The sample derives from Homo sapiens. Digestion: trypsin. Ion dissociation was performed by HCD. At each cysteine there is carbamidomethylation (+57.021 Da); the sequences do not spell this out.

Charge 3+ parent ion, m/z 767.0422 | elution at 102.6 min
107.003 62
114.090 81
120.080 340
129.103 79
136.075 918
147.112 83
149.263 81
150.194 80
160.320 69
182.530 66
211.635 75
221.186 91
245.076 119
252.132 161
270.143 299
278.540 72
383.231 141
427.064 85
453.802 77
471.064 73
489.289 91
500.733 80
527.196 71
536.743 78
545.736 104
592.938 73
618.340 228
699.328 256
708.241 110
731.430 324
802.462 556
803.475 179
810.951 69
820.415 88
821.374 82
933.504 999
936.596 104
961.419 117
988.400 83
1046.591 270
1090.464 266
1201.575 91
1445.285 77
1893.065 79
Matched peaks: 114.090 [a1], 120.080 [immonium F], 129.103 [y1-18], 136.075 [immonium Y], 147.112 [y1], 245.076 [internal-DE], 252.132 [b2-18], 270.143 [b2], 383.231 [b3], 618.340 [y5], 699.328 [b6], 731.430 [y6], 802.462 [y7], 933.504 [y8], 961.419 [b8], 1046.591 [y9], 1090.464 [b9]
Best match: [Acetyl]-VQLSNDFDEYIMAIEQTIK 99%
Modified residues: acetylation on the N-terminus
Molecular formula: C102H159N23O35S
Calculated monoisotopic mass: 2298.1090 Da
Precursor error: -1.8 ppm
Intensity explained: 70%
Bond coverage: 11 of 18
Taxon: Homo sapiens
Measured neutral mass: 2298.105 Da
Stretches of unproven order: V1-Q2, S4-D6, F7-D8, E15-I18